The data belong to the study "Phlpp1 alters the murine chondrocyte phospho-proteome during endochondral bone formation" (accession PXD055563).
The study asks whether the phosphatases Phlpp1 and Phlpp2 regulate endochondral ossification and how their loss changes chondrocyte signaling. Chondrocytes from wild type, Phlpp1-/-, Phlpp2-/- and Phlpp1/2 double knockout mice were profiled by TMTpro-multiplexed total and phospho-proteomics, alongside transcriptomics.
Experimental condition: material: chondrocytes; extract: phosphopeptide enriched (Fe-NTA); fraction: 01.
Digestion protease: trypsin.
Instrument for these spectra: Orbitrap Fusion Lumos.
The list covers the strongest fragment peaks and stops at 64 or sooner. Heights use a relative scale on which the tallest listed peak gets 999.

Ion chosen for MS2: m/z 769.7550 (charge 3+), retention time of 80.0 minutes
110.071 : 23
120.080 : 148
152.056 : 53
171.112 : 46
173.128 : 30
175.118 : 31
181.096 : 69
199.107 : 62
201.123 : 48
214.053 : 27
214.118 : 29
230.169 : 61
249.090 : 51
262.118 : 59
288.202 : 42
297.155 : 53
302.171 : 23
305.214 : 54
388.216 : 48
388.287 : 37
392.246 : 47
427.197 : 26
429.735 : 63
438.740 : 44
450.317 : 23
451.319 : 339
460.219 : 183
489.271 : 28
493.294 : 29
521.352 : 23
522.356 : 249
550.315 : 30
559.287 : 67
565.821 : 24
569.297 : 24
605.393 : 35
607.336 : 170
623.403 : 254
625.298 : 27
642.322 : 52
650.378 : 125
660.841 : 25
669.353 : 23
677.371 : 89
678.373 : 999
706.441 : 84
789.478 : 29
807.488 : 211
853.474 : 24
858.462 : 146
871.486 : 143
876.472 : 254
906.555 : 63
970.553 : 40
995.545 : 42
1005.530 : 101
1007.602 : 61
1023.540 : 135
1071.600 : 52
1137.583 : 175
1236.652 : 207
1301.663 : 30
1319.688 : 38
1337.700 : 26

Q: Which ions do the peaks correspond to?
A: imm(F) (120.080), int PT-CO (171.112), int VT-CO (173.128), int PT-H2O (181.096), int PT (199.107), int VT (201.123), int NV (214.118), int TM(ox) (249.090), int FN (262.118), int TVT (302.171), intact tag (305.214), b1 (392.246), y1 (451.319), int PTFN (460.219), b2 (493.294), y2 (522.356), b3 (550.315), int PTFNV (559.287), y3-H2O (605.393), b4 (607.336), y3 (623.403), a5 (650.378), b5 (678.373), y4-CH4SO (706.441), y5-CH4SO (807.488), y5-H2O (853.474), b7-H2O (858.462), y5 (871.486), b7 (876.472), y6-CH4SO (906.555), y6 (970.553), a8 (995.545), b8-H2O (1005.530), y7-CH4SO (1007.602), b8 (1023.540), y7 (1071.600), b9 (1137.583), b10 (1236.652), b11-H2O (1319.688), b11 (1337.700)

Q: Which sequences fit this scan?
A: (tmtpro)-STGGAPTFNVTVTM(ox)TAK(tmtpro) [99%]

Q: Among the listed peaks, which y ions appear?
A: y1, y2, y3, y5, y6 and y7.

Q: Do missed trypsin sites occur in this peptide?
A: None were missed.

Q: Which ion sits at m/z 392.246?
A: m/z: 392.246 | Ion: b1 | Description: the first residue (S), charge 1+

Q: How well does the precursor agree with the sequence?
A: The calculated value is m/z 769.7552, and the resulting error is -0.2 ppm.